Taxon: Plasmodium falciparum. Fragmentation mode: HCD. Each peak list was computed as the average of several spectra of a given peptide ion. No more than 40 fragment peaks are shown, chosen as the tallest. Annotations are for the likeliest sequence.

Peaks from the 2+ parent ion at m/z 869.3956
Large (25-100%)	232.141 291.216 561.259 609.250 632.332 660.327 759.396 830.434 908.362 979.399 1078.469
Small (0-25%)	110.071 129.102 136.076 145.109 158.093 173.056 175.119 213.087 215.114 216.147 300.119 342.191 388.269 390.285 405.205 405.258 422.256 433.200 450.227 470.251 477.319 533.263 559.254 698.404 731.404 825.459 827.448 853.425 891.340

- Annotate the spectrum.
  175.119 y1 +R; 232.141 y2 +G; 609.250 y5 +MMD; 908.362 y8 +PSD; 979.399 y9 +A; 1078.469 y10 +V; 216.147 b1 +[+144.1021]-A; 433.200 b3 +GC[+57.0215]; 561.259 b4 +Q; 660.327 b5 +V; 759.396 b6 +V; 830.434 b7 +A; 158.093 y1-NH3; 215.114 y2-NH3; 891.340 y8-NH3; 405.205 a3; 533.263 a4; 632.332 a5; 731.404 a6; 173.056 int DG; 300.119 int PSD; 145.109 cleaved tag

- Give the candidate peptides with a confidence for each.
    [+144.1021]-AGC[+57.0215]QVVAPSDMMDGR | 99%

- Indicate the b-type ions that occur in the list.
  b1, b3, b4, b5, b6 and b7.

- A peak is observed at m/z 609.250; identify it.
  The identity of the m/z 609.250 peak is y5: the last 5 residues (MMDGR), charge 1+.

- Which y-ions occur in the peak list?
  y1, y2, y5, y8, y9 and y10.